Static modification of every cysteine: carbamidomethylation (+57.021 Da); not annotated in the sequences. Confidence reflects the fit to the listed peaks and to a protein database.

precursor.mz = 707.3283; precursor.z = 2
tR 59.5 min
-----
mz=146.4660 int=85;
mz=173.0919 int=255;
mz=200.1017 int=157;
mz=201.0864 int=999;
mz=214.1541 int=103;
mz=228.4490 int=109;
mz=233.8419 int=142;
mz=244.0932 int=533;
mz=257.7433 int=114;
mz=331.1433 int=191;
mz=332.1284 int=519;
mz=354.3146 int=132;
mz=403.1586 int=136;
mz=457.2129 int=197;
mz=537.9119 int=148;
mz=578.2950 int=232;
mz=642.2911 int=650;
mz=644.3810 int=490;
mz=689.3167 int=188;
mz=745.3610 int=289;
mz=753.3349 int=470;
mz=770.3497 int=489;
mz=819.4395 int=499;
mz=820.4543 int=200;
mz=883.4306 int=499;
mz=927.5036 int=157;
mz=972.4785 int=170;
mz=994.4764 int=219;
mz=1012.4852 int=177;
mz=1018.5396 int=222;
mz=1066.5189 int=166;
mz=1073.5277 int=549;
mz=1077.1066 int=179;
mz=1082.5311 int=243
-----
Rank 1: AEMAQLQGQM(ox)YK [about even]; AEMAQIQGQM(ox)YK [about even]
These differ only by I and L, which have the same mass.
What each peak is (first sequence):
173.0919 → a2+
200.1017 → internal-AQ
201.0864 → b2+
331.1433 → internal-MAQ
332.1284 → b3+
403.1586 → b4+
457.2129 → y3+
578.2950 → y5-CH4SO+
642.2911 → y5+
753.3349 → y6-NH3+
770.3497 → y6+
819.4395 → y7-CH4SO+
883.4306 → y7+
994.4764 → y8-NH3+
1082.5311 → y9+

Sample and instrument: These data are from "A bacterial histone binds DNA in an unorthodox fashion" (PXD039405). Recorded for this sample: organism: Bdellovibrio bacteriovorus; material: cells; extract: whole cell extract; method: Q Exactive, HCD, 120 min gradient. Enzymatic digestion was performed using trypsin. Fragmentation | HCD.